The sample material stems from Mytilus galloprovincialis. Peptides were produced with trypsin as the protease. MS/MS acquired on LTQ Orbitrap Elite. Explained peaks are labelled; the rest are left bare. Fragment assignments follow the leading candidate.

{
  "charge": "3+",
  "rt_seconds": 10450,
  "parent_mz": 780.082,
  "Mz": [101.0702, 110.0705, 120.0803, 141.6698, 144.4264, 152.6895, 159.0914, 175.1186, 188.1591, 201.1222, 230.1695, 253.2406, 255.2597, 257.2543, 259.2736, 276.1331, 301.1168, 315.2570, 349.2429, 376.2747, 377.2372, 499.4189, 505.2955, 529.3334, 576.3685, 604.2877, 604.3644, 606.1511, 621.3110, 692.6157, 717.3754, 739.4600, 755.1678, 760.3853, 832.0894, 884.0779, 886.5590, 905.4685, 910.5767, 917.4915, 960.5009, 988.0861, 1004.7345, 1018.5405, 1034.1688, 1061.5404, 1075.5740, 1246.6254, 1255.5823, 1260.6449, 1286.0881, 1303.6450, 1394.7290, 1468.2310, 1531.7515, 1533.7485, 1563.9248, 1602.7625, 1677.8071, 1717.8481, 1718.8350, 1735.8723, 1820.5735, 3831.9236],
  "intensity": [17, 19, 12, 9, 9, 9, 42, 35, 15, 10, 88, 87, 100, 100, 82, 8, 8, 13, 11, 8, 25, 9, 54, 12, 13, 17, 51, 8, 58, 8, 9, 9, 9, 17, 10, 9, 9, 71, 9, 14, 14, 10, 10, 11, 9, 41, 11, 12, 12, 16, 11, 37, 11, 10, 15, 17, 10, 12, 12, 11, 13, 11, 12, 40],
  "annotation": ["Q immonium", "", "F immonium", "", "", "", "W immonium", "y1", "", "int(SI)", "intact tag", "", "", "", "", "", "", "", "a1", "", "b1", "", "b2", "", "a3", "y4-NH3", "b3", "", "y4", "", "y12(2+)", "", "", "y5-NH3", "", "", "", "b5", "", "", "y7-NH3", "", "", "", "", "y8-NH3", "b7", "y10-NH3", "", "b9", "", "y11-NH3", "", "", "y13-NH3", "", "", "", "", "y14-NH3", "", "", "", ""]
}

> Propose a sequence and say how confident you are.
(+229.16)-FQVWDLGGQTSIRPYWR
Confidence: near certain

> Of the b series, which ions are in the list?
b1, b2, b3, b5, b7 and b9.

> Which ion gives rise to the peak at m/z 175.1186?
m/z 175.1186 is assigned as y1, that is, the last residue (R), charge 1+.

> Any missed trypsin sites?
Missed cleavages: none.

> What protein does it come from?
ADP-ribosylation factor-like protein 1 (MGAL_10B028181, A0A8B6F0T5), residues 62 to 78; number of other genes with the same peptide: 1.